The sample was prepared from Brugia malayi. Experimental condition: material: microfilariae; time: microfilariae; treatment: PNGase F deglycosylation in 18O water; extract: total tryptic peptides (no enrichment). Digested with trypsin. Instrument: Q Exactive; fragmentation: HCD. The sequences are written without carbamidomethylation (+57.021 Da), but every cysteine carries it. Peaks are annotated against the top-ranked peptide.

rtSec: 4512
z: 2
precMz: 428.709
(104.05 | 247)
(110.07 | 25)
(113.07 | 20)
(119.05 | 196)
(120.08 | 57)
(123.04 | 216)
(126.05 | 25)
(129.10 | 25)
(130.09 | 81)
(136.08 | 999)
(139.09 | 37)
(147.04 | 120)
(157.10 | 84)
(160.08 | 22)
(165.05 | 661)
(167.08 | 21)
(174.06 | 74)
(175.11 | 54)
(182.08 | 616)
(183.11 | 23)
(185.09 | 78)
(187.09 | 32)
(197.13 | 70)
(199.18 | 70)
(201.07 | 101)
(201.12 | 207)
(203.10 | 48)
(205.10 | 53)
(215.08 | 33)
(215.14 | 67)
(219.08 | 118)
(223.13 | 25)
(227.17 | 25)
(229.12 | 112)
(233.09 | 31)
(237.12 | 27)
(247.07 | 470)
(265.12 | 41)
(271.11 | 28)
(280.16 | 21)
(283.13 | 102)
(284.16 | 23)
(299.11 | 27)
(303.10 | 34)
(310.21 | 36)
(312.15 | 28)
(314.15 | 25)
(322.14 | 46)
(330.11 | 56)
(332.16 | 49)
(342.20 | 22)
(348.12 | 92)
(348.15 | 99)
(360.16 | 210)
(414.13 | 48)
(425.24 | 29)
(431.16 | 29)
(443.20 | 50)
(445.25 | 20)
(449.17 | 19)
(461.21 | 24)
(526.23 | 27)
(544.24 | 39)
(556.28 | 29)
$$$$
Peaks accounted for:
y1 182.08
y2 283.13
b2 247.07
b3 360.16
y2-H2O 265.12
b5-H2O 556.28
a2 219.08
a3 332.16
internal-TT-CO 175.11
internal-TT-H2O 185.09
internal-IT-H2O 197.13
internal-II-CO 199.18
internal-DI-CO 201.12
internal-TT 203.10
internal-IT 215.14
internal-II 227.17
internal-DI 229.12
internal-DII 342.20
Imm-M 104.05
Imm-Y 136.08
ID: MDIITTY
How sure: about even
Next best: MDLLTTY, about even
Precursor neutral mass: 855.403 Da